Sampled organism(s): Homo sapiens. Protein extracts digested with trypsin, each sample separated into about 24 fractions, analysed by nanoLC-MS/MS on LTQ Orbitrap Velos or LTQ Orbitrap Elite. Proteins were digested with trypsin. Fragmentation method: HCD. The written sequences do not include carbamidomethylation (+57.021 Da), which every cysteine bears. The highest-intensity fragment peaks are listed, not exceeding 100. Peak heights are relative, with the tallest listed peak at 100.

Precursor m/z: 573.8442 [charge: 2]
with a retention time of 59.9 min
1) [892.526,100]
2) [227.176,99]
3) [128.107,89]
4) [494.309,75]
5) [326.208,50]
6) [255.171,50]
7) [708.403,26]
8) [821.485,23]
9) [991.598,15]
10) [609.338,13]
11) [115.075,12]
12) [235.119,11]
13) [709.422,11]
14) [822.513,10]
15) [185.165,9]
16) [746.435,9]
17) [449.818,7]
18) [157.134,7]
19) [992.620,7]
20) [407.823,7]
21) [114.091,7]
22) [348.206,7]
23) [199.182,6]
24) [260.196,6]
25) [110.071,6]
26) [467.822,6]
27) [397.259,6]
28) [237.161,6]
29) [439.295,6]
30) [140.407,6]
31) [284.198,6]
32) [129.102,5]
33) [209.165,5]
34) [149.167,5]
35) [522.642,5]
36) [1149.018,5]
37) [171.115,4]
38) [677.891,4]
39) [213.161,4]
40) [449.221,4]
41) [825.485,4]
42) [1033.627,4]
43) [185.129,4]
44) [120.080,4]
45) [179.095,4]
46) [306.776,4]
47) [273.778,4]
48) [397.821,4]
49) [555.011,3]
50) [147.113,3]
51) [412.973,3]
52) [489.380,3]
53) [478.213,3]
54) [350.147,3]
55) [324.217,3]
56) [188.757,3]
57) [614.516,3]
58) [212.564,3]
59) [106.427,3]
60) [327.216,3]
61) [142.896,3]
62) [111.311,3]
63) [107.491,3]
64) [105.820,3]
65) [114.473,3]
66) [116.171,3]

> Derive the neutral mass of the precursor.
Result 1145.674 Da; calc: (m/z − 1.00728) × 2.

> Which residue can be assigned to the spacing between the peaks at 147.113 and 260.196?
Taking the difference yields 113.083, in agreement with leucine or isoleucine (L/I), residue mass 113.084.

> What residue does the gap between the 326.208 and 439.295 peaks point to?
Gap 113.087: leucine or isoleucine (L/I), residue mass 113.084.

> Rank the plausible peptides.
  [Acetyl]-LVAIVDPHIK: fairly confident, 90%

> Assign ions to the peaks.
110.07: Imm-H
128.11: a1
129.10: y1-H2O
147.11: y1
157.13: int. AI-CO
171.12: int. VA
185.13: int. AI
185.17: int. IV-CO
213.16: int. IV
227.18: a2
235.12: int. PH
237.16: b2-H2O
255.17: b2
260.20: y2
284.20: int. VAI
326.21: b3
348.21: int. PHI
350.15: int. DPH
397.26: y3
439.30: b4
494.31: y4
609.34: y5
708.40: y6
821.49: y7
892.53: y8
991.60: y9

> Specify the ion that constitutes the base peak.
At m/z 892.526: y8, corresponding to the last 8 residues (AIVDPHIK), charge 1+.

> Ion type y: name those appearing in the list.
y1, y2, y3, y4, y5, y6, y7, y8 and y9.